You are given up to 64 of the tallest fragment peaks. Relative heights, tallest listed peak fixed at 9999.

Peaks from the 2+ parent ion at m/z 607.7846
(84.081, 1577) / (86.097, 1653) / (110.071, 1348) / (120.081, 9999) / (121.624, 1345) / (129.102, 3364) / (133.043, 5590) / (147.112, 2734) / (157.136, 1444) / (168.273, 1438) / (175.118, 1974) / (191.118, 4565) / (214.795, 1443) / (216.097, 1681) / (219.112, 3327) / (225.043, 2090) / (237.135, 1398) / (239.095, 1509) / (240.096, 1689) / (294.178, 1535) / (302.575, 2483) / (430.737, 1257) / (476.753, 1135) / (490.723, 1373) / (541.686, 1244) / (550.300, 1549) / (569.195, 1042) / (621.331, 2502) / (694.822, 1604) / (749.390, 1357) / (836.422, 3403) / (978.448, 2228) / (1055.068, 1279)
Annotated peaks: 147.112 y1+ +K, 294.178 y2+ +F, 550.300 y4+ +QQ, 621.331 y5+ +A, 749.390 y6+ +Q, 836.422 y7+ +S, 219.112 b2+ +FA, 129.102 y1-H2O+, 978.448 y8-H2O+, 191.118 a2+, 216.097 int SQ, 84.081 K-NH3 immonium, 120.081 F immonium, 133.043 C(cam) immonium
Peptide: FAC[Carbamidomethyl]SQAQQFK - 99%
Calculated mass: 1213.5550 Da | Bonds covered: 7 of 9 | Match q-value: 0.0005 | Taxon: Aspergillus brasiliensis | Stretches of unproven order: F1-A2

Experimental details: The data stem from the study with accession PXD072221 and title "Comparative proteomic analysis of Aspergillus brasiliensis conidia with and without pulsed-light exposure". The biological material was derived from Aspergillus brasiliensis CBS 101740. Conditions of this sample: strain: CBS 101740; material: conidia; treatment: pulsed light; dose: 1.24 J/cm2. The peptides result from digestion with trypsin. Note that the instrument was Q Exactive HF.